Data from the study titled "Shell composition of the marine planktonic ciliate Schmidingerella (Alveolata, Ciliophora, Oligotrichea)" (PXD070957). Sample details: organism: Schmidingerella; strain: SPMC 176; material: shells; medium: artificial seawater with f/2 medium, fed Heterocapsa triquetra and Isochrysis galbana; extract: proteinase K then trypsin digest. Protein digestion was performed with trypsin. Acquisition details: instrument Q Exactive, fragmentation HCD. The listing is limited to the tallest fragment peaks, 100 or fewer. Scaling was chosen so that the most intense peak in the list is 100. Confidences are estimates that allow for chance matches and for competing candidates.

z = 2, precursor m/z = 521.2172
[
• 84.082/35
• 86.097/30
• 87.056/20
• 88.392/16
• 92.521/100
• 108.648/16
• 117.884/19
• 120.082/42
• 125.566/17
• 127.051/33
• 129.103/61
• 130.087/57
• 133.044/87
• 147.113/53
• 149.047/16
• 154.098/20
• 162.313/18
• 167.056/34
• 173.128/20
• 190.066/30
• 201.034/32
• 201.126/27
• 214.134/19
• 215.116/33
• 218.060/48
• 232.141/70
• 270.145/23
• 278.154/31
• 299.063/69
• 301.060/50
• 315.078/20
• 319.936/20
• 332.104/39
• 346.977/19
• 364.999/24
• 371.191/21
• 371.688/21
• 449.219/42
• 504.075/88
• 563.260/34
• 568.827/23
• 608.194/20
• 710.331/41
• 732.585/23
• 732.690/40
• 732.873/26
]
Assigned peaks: 147.11 [y1+]; 278.15 [y2+]; 449.22 [y4+]; 563.26 [y5+]; 710.33 [y6+]; 218.06 [b2+]; 332.10 [b3+]; 129.10 [y1-H2O+]; 130.09 [y1-NH3+]; 315.08 [b3-NH3+]; 133.04 [a1+]; 190.07 [a2+]; 84.08 [immonium K-NH3]; 87.06 [immonium N]; 120.08 [immonium F]
ID: C[Carbamidomethyl]GNFNGNMK (99%)
Mass error: +2.9 ppm
Intensity explained: 39%
Neutral mass: 1040.420 Da
Termini: one end was not made by the enzyme
Order not fixed by the main ion series: C1-G2, G6-N7